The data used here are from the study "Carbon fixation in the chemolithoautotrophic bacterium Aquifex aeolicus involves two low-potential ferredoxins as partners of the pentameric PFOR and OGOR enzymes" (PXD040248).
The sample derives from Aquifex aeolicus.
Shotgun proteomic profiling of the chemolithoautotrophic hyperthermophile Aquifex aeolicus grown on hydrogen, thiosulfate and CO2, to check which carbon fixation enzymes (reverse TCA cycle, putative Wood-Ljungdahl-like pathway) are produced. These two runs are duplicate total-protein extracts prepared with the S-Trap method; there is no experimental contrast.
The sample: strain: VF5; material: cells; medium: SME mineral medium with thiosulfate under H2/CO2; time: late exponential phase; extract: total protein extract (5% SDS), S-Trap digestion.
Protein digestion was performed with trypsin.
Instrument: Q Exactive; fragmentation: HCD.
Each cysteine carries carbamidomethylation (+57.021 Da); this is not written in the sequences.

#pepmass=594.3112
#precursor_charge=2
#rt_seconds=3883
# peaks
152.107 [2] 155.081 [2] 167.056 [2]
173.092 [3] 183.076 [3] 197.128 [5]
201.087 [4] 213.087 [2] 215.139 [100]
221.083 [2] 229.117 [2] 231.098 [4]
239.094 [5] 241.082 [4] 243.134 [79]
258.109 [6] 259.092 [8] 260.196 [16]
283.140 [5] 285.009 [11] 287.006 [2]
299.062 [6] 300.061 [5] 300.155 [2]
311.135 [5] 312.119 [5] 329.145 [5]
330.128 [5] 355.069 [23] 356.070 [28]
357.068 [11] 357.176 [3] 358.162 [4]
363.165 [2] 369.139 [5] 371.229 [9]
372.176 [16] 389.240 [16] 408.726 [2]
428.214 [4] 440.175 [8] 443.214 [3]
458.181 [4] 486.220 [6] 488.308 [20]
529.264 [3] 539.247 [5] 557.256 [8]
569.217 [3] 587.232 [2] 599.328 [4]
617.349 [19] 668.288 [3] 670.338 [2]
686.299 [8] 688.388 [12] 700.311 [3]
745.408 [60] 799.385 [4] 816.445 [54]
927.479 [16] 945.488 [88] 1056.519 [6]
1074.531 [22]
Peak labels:
173.092: int EA-CO
183.076: int EA-H2O
201.087: int EA
215.139: a2
229.117: int EV
231.098: int EE-CO
241.082: int EE-H2O
243.134: b2
258.109: int EAG
259.092: int EE
260.196: y2
300.155: int AEV
312.119: int EEA-H2O
329.145: int EAGA
330.128: int EEA
357.176: int GAEV
358.162: int EVE
371.229: y3-H2O
372.176: b3
389.240: y3
408.726: y8(2+)
443.214: b4
488.308: y4
617.349: y5
688.388: y6
700.311: b7
745.408: y7
799.385: b8
816.445: y8
927.479: y9-H2O
945.488: y9
1056.519: y10-H2O
1074.531: y10
Suggested sequence: LEEAGAEVELK
Conf.: confident, 99%
Modifications: none; Theoretical neutral mass: 1186.6081 Da; Mass error: -0.2 ppm; Share of listed intensity explained: 76%; Residues the ladder does not order: L10-K11